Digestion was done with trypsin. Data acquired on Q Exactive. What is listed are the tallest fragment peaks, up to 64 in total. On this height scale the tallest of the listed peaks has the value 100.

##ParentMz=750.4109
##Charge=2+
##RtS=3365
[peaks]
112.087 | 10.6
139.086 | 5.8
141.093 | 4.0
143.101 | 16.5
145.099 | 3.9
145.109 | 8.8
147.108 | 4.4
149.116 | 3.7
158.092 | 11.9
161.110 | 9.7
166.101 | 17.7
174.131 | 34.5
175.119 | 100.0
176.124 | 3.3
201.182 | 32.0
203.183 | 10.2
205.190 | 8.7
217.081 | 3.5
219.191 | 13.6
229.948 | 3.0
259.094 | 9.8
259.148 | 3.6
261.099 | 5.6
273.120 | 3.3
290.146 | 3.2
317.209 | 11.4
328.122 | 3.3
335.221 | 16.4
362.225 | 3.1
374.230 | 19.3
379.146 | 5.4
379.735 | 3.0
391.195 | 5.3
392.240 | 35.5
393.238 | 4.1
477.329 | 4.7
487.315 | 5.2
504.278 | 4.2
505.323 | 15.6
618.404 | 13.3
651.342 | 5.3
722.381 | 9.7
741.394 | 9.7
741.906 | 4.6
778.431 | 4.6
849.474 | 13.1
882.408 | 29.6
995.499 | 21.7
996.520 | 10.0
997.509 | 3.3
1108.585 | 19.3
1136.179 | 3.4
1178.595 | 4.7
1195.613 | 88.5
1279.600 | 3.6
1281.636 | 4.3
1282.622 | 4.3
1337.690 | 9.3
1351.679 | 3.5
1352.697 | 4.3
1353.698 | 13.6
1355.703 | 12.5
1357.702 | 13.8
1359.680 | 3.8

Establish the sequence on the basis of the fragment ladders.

The precursor m/z of 750.4109 at charge 2+ translates to a neutral mass of 1498.807 Da.

The y ions, taken from the C-terminus, build up from water plus a proton (19.018):
y1 175.119: +156.101 = R
y2 290.146: +115.027 = D
y3 391.195: +101.049 = T
y4 504.278: +113.083 = L/I
y5 651.342: +147.064 = F
y6 722.381: +71.039 = A
y7 882.408: +160.027 = C(+57.02)
y8 995.499: +113.091 = L/I
y9 1108.585: +113.086 = L/I
Between the last y ion and the whole peptide (MH+): 391.23 = S with the terminal +304.21

b series, read from the N-terminus, beginning at a proton (1.007):
b1 392.240: +391.233 = S with the terminal +304.21
b2 505.323: +113.083 = L/I
b3 618.404: +113.081 = L/I
b4 778.431: +160.027 = C(+57.02)
b5 849.474: +71.043 = A

The peptide in the match is (itraq8)-SLIC(cam)AFLTDR, at 1498.812 Da by calculation. Note that the steps do not separate L from I.

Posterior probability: 99%
Peak labels: y1 = 175.12, y2 = 290.15, y3 = 391.20, y4 = 504.28, y5 = 651.34, y6 = 722.38, y7 = 882.41, y8 = 995.50, y9 = 1108.59, b1 = 392.24, b2 = 505.32, b3 = 618.40, b4 = 778.43, b5 = 849.47, y1-NH3 = 158.09, y2-NH3 = 273.12, b2-H2O = 487.32, a2 = 477.33, prec-H2O(2+) = 741.39, prec-NH3(2+) = 741.91, int. TD = 217.08, immonium R-NH3 = 112.09, y1 isotope = 176.12